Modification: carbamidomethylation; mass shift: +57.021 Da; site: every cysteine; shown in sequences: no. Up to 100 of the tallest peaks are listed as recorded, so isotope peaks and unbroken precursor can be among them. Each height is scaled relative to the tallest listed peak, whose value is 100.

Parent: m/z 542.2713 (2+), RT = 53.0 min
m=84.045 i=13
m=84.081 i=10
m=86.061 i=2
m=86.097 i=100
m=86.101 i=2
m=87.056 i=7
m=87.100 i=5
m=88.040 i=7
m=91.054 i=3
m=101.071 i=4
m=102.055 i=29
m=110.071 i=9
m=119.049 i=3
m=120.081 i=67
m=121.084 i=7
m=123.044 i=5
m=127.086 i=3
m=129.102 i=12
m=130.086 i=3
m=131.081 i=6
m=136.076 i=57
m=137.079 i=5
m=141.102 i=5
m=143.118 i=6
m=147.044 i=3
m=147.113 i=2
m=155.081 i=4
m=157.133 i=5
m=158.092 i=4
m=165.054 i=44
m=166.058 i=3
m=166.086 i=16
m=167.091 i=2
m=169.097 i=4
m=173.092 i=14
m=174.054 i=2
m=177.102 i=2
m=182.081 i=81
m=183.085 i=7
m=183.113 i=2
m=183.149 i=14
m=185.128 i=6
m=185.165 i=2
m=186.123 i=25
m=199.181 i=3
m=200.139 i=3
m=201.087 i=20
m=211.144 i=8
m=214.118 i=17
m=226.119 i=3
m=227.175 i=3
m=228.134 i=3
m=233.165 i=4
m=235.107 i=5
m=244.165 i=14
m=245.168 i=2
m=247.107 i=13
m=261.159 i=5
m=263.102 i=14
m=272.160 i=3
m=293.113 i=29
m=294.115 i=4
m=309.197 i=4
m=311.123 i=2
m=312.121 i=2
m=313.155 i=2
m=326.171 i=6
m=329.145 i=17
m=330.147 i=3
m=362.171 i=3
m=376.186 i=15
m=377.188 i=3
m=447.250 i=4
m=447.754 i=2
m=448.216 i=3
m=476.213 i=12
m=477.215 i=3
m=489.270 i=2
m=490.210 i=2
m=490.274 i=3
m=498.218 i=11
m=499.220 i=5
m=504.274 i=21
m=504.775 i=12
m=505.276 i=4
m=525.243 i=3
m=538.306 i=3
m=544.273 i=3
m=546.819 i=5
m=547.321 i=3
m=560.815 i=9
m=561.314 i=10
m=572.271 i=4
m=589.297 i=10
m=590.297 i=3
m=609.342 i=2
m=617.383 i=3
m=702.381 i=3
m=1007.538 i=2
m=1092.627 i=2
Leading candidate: NVDFLIAEY
Est. probability: 0.99
Mods: none; Formula: C51H74N10O16; Bond coverage: 7 of 8; Termini: one end was not made by the enzyme; Order not fixed by the main ion series: N1-V2
Annotated peaks: 84.05 = immonium E-H2O, 86.10 = immonium L/I, 87.06 = a1, 87.10 = immonium L/I 13C, 88.04 = immonium D, 102.06 = immonium E, 120.08 = immonium F, 121.08 = immonium F 13C, 136.08 = immonium Y, 137.08 = immonium Y 13C, 157.13 = int(IA-CO), 173.09 = int(AE-CO), 182.08 = y1, 183.09 = y1 13C, 185.13 = int(IA), 186.12 = a2, 199.18 = int(LI-CO), 201.09 = int(AE), 214.12 = b2, 227.18 = int(LI), 233.17 = int(FL-CO), 235.11 = int(DF-CO), 261.16 = int(FL), 263.10 = int(DF), 293.11 = y2-H2O, 294.12 = y2-H2O 13C, 311.12 = y2, 312.12 = b3-NH3, 329.15 = b3, 330.15 = b3 13C, 362.17 = int(VDF), 376.19 = int(DFL), 377.19 = int(DFL) 13C, 448.22 = a4, 476.21 = b4, 477.22 = b4 13C, 489.27 = int(DFLI), 572.27 = b5-NH3, 589.30 = b5, 590.30 = b5 13C, 702.38 = b6

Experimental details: Sample details: material: liver. The proteins underwent trypsin digestion. Precursor fragmentation: HCD.